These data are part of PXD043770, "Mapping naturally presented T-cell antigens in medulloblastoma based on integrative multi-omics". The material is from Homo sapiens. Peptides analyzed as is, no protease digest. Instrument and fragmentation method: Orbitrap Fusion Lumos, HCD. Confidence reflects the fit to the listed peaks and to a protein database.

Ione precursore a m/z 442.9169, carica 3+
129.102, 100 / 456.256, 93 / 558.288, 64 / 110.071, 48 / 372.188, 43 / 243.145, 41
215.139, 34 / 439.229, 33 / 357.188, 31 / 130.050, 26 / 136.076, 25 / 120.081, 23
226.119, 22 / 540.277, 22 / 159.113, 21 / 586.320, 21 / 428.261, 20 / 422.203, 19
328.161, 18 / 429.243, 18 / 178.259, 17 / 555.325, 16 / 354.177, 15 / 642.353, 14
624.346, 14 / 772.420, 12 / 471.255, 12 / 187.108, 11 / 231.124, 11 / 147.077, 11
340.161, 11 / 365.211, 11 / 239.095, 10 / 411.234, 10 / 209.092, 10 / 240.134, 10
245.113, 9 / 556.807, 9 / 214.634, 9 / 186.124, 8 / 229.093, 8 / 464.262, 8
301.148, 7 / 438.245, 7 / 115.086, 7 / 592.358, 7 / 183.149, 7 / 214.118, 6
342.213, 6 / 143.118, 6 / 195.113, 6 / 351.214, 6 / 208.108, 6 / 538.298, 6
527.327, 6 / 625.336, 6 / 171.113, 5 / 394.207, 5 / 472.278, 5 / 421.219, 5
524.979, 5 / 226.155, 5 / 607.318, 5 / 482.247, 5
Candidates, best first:
#1 KNNVVSVNKEPV, probability 99%
Elemental formula: C57H99N17O19; Matched intensity: 47%; From protein: Transforming growth factor-beta-induced protein ig-h3 (TGFBI, Q15582); Residues: 602-613; Order not fixed by the main ion series: K1-N2, K9-E10, P11-V12
Marked peaks:
y2	215.14
b2-17	226.12
b2	243.15
int. SVN	301.15
int. NNV	328.16
b3-17	340.16
int. VNK	342.21
int. NKE-18	354.18
b3	357.19
int. NKE	372.19
a4	428.26
int. SVNK	429.24
b4-18	438.25
b4-17	439.23
b4	456.26
int. VNKE	471.26
y4	472.28
a5	527.33
b5-17	538.30
b5	555.33
b10^2+	556.81
y5	586.32
b6-18	624.35
b6-17	625.34
b6	642.35
y7	772.42